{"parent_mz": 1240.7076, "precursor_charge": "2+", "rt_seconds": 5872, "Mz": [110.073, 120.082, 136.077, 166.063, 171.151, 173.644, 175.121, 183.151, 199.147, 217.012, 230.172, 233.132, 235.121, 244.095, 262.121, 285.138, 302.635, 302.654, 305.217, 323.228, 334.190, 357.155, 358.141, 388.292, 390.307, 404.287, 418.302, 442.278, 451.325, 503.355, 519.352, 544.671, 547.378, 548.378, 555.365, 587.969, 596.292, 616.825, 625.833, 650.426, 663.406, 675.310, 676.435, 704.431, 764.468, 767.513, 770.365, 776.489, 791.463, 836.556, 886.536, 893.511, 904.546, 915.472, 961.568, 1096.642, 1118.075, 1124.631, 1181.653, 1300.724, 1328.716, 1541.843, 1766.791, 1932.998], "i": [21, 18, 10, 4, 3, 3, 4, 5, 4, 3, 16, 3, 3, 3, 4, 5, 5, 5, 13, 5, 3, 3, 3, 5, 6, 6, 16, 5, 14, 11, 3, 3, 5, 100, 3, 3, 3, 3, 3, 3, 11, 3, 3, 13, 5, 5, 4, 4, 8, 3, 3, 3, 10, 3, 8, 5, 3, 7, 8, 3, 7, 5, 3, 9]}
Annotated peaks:
120.082,F immonium
136.077,Y immonium
305.217,whole tag
390.307,a1
418.302,b1
451.325,y1
519.352,b2
548.378,y2
663.406,y3
676.435,a4
704.431,b4
776.489,y4
791.463,b5
886.536,b6-H2O
904.546,b6
961.568,b7
1096.642,a8
1124.631,b8
1181.653,b9
1300.724,a10
1328.716,b10
1541.843,b12
1932.998,b15
Hits:
1. (+304.21)-ITGQSLGYGFVNYIDPK(+304.21) | near certain
Mods: a TMTpro tag on the N-terminus and a TMTpro tag on K17; Calculated mass: 2479.3608 Da; Precursor mass error: +16.1 ppm; Share of listed intensity explained: 60%; Cleavages seen: 14 of 16; Measured neutral mass: 2479.401 Da; Residues whose order the peaks leave open: G3-Q4, V11-N12

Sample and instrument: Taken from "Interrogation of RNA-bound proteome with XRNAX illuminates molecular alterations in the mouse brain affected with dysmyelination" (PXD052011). Organism: Mus musculus. Experimental condition: material: whole brain. Proteins were subjected to digestion with trypsin. Acquisition details: instrument Q Exactive HF-X, fragmentation HCD.